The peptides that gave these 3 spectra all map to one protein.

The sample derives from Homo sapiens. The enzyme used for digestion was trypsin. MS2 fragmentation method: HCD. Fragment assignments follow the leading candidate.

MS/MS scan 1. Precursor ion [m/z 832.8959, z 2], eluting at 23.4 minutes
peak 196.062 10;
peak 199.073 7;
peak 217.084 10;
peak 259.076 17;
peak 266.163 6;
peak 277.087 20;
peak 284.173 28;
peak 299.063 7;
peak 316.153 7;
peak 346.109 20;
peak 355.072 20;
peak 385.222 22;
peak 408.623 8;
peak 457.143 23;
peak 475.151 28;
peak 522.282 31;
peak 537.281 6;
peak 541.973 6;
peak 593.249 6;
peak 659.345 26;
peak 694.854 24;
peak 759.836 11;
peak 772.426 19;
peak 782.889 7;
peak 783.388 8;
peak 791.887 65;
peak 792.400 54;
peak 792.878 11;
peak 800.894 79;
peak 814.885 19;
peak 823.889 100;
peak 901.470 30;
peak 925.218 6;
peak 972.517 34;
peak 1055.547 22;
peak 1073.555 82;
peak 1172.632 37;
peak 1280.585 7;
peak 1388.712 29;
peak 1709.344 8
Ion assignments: y2 at 284.173; y3 at 385.222; y4 at 522.282; y5 at 659.345; y6 at 772.426; y7 at 901.470; y9 at 1073.555; y9^2 at 537.281; y10 at 1172.632; y12 at 1388.712; y12^2 at 694.854; b2 at 277.087; b13^2 at 759.836; y2-H2O at 266.163; y9-H2O at 1055.547; b2-H2O at 259.076; b3-H2O at 346.109; b4-H2O at 475.151; p-CH4SO^2 at 800.894; p-H2O^2 at 823.889; int. SE-H2O at 199.073; int. SE at 217.084; int. SEV at 316.153
Sequences that fit: {"EM[Oxidation]SEVTAELHHTHK": 0.99}

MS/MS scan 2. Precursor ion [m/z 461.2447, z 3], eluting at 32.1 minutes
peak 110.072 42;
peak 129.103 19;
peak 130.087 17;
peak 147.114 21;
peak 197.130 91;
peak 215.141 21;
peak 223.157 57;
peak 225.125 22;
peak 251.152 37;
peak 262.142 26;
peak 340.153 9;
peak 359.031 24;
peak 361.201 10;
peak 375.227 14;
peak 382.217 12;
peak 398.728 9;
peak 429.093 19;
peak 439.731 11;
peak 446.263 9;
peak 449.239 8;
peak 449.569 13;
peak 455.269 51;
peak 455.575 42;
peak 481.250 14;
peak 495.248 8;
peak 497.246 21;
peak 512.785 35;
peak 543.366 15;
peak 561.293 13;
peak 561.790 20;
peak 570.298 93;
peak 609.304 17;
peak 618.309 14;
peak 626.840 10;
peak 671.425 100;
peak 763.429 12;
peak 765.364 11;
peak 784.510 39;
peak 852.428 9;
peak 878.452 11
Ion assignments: y1 at 147.114; y2 at 262.142; y3 at 375.227; y6^2 at 398.728; y7^2 at 455.269; y8^2 at 512.785; y9^2 at 570.298; y10^2 at 626.840; b10^2 at 618.309; y1-H2O at 129.103; y1-NH3 at 130.087; y7-H2O^2 at 446.263; y9-H2O^2 at 561.293; y9-NH3^2 at 561.790; b2-H2O at 225.125; b3-H2O at 340.153; b7-H2O at 852.428; b8-H2O^2 at 495.248; b10-H2O^2 at 609.304; a2 at 215.141; int. HL-CO at 223.157; int. HL at 251.152; imm H at 110.072
Sequences that fit: {"ELDDLRQHLDK": 0.99}

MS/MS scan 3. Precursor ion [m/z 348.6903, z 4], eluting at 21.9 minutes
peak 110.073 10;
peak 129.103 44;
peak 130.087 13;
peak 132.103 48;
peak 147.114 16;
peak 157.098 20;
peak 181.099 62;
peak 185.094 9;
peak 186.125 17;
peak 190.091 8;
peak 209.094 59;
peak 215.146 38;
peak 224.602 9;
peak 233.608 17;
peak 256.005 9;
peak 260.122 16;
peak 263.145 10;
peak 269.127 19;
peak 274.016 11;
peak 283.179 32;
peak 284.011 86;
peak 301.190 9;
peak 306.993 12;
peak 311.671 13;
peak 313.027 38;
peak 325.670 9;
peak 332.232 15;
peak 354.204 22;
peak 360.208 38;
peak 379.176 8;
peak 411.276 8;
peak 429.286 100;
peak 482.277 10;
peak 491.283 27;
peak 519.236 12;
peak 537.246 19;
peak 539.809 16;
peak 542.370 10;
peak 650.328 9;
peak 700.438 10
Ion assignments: y1 at 147.114; y3 at 332.232; y4 at 429.286; y4^2 at 215.146; y5 at 542.370; y7 at 700.438; y10^2 at 491.283; y11^2 at 539.809; y11^3 at 360.208; y1-H2O at 129.103; y1-NH3 at 130.087; y4-H2O at 411.276; y10-H2O^2 at 482.277; b2-H2O at 209.094; int. PGK at 283.179; int. PGSH at 379.176; int. PGSHSA at 537.246; imm H at 110.073
Sequences that fit: {"EPSPGSHSALPGKK": 0.99}

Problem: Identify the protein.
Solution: Centrosomal protein of 72 kDa (CEP72, Q9P209).

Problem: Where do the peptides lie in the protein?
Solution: EPSPGSHSALPGKK (402-415), EMSEVTAELHHTHK (498-511), ELDDLRQHLDK (512-522).

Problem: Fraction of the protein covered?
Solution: Covered residues: 39/647 (6%).